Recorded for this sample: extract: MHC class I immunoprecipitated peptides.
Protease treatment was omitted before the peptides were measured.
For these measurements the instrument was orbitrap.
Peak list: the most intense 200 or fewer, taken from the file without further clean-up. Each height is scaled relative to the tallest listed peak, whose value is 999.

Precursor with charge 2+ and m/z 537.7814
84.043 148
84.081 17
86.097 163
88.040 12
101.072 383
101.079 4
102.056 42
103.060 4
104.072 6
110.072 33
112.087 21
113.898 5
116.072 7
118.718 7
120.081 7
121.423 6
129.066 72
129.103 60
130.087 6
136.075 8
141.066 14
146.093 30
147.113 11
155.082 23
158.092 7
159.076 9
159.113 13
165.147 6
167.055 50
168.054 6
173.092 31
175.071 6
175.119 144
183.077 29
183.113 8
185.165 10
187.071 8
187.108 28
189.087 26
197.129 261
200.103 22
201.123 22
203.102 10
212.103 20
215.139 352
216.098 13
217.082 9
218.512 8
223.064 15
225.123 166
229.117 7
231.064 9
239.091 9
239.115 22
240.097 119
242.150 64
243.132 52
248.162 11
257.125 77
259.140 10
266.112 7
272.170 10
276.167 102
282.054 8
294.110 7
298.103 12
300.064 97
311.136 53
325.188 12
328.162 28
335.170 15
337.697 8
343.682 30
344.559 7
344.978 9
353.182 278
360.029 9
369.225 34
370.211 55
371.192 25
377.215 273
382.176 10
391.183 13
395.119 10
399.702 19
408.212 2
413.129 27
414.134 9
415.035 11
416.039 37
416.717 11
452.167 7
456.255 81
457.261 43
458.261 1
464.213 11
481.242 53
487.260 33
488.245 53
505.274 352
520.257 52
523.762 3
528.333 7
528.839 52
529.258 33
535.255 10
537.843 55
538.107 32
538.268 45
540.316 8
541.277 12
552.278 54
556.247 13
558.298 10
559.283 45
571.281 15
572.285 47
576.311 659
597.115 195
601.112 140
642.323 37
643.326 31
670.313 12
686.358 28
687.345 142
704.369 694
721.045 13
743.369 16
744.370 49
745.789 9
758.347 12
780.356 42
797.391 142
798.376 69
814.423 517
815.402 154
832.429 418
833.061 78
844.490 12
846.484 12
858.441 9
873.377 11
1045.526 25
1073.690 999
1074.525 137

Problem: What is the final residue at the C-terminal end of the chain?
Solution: R (arginine).

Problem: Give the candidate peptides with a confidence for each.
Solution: ELQQAQTTR - 0.99

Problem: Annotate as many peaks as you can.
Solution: 704.369: y6, 576.311: y5, 814.423: y7-H2O, 832.429: y7, 101.072: immonium Q, 505.274: y4, 215.139: a2, 353.182: b3-H2O, 377.215: y3, 225.123: b2-H2O, 86.097: immonium L/I, 815.402: y7-NH3, 84.043: immonium E-H2O, 175.119: y1, 687.345: y6-NH3, 276.167: y2, 257.125: int QQ, 242.150: int LQ, 370.211: int LQQ, 552.278: b5-H2O, 488.245: y4-NH3, 481.242: b4-H2O, 243.132: b2, 559.283: y5-NH3, 102.056: a1, 487.260: y4-H2O, 343.682: y6-H2O 2+, 328.162: int QQA, 686.358: y6-H2O, 371.192: b3, 200.103: int QA, 112.087: immonium R-NH3, 416.717: y7 2+, 203.102: int TT, 558.298: y5-H2O, 259.140: y2-NH3, 158.092: y1-NH3, 103.060: a1 M+1

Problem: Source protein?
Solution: PIH1 domain-containing protein 1 (PIH1D1, Q9NWS0), residues 34 to 42.

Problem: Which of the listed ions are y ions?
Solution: y1, y2, y3, y4, y5, y6 and y7.

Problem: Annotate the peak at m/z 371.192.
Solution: m/z 371.192: b3, the first 3 residues (ELQ), charge 1+.